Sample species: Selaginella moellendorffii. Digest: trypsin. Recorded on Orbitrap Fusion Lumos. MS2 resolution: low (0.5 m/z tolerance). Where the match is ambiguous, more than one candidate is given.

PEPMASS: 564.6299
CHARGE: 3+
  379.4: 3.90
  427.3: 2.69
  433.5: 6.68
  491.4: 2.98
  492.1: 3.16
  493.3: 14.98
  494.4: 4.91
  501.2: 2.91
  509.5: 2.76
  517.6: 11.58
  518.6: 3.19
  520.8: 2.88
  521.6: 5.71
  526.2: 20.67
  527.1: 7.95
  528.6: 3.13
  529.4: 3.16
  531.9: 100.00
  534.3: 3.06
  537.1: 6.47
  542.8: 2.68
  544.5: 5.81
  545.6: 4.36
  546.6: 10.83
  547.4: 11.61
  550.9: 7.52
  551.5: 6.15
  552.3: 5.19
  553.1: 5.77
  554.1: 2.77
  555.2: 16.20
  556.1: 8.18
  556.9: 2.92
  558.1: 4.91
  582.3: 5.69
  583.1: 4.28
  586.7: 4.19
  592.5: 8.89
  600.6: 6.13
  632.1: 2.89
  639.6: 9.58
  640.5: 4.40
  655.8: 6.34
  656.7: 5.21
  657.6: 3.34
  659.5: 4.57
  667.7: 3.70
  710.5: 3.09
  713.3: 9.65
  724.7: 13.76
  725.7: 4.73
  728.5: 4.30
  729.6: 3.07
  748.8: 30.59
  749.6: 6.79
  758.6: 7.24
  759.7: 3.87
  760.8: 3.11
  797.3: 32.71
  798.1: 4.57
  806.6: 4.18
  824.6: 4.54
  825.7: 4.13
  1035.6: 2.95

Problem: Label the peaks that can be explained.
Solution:
493.3  y4
592.5  y5
806.6  y7
517.6  y9++
639.6  y11++
713.3  y12++
748.8  y13++
797.3  y14++
531.9  y14+++
659.5  b6
758.6  b7
494.4  y4 M+1

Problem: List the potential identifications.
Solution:
1. VPAFDEVKDVVGFNR, almost certain

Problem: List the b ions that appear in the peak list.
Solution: b6 and b7.